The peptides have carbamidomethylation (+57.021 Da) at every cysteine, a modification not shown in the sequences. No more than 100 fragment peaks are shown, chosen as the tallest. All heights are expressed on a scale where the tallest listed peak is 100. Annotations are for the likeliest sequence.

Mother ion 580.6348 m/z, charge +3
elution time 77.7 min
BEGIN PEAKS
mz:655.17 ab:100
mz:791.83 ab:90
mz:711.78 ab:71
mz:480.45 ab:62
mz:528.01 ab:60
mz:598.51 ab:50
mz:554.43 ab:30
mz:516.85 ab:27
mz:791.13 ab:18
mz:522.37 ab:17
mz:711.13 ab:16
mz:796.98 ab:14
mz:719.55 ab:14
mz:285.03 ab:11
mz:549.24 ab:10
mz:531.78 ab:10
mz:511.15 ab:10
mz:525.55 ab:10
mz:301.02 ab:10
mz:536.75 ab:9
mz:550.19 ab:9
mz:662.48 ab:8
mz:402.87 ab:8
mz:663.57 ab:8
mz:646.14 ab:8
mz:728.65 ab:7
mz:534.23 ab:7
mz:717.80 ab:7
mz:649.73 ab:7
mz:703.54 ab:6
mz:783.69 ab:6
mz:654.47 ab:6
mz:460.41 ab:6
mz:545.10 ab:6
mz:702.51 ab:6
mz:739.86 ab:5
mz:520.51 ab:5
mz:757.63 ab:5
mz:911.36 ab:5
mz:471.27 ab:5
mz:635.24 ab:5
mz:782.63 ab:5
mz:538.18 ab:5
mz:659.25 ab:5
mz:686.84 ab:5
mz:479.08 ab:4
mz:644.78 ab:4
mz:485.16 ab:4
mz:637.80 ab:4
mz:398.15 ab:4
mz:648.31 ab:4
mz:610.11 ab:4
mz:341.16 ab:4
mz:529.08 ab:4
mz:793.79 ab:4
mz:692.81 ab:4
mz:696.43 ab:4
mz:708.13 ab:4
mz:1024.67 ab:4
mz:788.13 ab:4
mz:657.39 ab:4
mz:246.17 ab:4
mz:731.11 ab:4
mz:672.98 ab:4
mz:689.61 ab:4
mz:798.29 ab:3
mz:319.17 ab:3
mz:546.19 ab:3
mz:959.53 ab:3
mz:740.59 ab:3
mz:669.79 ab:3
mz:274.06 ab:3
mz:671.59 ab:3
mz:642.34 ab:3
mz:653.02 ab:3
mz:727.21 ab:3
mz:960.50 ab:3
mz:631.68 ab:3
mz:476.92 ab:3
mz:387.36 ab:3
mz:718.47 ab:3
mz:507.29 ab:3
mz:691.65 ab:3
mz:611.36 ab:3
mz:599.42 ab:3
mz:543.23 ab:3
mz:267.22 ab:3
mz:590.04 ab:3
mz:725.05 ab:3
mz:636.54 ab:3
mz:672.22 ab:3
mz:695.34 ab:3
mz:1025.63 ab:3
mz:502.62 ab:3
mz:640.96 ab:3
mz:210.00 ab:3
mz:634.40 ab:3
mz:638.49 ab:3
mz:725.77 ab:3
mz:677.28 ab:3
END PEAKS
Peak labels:
y2+	285.03
y3+	398.15
y4+	511.15
y5+	648.31
y8++	516.85
y9++	598.51
y10++	655.17
y11++	711.78
y12++	791.83
y12+++	528.01
b3+	319.17
b13++	796.98
b13+++	531.78
b3-H2O+	301.02
b12-H2O++	719.55
Candidate peptides:
  GTCLLYIDRHLIHE - 99%
Mods: only the fixed ones
Elemental formula: C77H122N22O22S
Error: +0.1 ppm
Explained intensity: 49%
Protein match: 3-isopropylmalate dehydratase (leu2, O14289)
Location: 27-40
Specificity: one end was not made by the enzyme

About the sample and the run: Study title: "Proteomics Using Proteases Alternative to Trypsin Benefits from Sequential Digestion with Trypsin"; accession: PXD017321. Species of origin: Schizosaccharomyces pombe OY26. The sample: strain: oy26; material: whole cell lysate; extract: in-gel digest with GluC. The peptides result from digestion with Glu-C. Instrument and fragmentation method: LTQ Orbitrap Elite, CID. Fragment masses are of low resolution, good to about 0.5 m/z.